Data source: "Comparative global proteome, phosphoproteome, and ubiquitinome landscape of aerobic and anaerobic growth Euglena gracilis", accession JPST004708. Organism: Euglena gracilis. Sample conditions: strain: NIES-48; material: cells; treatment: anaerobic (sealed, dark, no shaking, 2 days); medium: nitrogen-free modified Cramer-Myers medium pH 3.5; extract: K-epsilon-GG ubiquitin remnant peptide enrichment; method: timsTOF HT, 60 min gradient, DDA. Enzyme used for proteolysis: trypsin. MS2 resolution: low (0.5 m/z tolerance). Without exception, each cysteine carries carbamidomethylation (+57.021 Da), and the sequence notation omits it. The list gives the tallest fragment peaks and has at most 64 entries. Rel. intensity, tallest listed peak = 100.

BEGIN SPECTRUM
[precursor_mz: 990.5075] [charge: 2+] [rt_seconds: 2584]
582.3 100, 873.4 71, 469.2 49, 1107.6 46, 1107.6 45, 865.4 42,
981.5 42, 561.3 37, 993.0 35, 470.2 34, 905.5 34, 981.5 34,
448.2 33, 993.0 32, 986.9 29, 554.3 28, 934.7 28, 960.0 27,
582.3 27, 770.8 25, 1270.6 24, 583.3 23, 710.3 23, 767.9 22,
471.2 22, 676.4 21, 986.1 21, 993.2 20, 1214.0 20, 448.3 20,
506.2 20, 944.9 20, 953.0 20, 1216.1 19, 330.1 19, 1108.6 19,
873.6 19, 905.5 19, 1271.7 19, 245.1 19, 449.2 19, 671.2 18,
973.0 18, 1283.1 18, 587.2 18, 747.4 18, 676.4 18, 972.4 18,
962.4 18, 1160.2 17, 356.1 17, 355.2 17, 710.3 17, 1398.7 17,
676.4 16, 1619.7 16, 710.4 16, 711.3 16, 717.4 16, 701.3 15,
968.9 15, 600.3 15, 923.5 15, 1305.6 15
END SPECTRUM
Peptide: PEELLQYTTGTADITLSK, very high, 99%
PTMs: none
Elemental formula: C87H142N20O32
Calculated monoisotopic mass: 1979.0099 Da
Cleavages seen: 10 of 17
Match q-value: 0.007
Identified fragments:
m/z 448.2: y4
m/z 561.3: y5
m/z 676.4: y6
m/z 747.4: y7
m/z 905.5: y9
m/z 1107.6: y11
m/z 1270.6: y12
m/z 1398.7: y13
m/z 356.1: b3
m/z 469.2: b4
m/z 582.3: b5
m/z 710.3: b6
m/z 873.4: b7
m/z 554.3: a5 or y11²⁺
m/z 981.5: precursor-H2O²⁺
m/z 1108.6: y11 M+1
m/z 1271.7: y12 M+1